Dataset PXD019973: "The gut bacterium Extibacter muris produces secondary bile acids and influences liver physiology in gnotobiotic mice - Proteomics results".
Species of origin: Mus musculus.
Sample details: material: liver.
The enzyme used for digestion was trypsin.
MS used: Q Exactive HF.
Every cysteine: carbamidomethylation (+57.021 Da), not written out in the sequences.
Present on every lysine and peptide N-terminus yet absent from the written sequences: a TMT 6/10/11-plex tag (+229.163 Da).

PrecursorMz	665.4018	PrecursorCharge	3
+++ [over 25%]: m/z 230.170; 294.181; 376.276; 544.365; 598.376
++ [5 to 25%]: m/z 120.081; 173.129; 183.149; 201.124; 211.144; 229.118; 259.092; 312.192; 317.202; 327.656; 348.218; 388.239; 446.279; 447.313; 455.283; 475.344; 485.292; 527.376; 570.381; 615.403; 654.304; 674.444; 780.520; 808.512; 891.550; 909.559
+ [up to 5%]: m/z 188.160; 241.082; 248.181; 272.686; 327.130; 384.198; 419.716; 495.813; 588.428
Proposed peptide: SAPLPLTVEELAPAK
Match confidence: 0.99
Mods: only the fixed ones | Elemental formula: C86[13C]8H158N18[15N]2O26 | Precursor error: -1.5 ppm | Intensity explained: 80% | Bonds covered: 10 of 14 | Protein: MKIAA0670 protein (Acin1, Q80TU6) | Residues: 466-480
Assigned peaks: 173.129 -> TV-CO internal | 183.149 -> PL-CO internal | 201.124 -> TV internal | 211.144 -> PL internal | 229.118 -> VE internal | 230.170 -> tag ion | 241.082 -> EE-H2O internal | 259.092 -> EE internal | 272.686 -> y3^2 | 294.181 -> PLT-H2O internal | 312.192 -> PLT internal | 317.202 -> b1 | 376.276 -> y1 | 388.239 -> b2 | 447.313 -> y2 | 485.292 -> b3 | 544.365 -> y3 | 570.381 -> a4 | 598.376 -> b4 | 615.403 -> y4 | 780.520 -> a6 | 808.512 -> b6 | 891.550 -> b7-H2O | 909.559 -> b7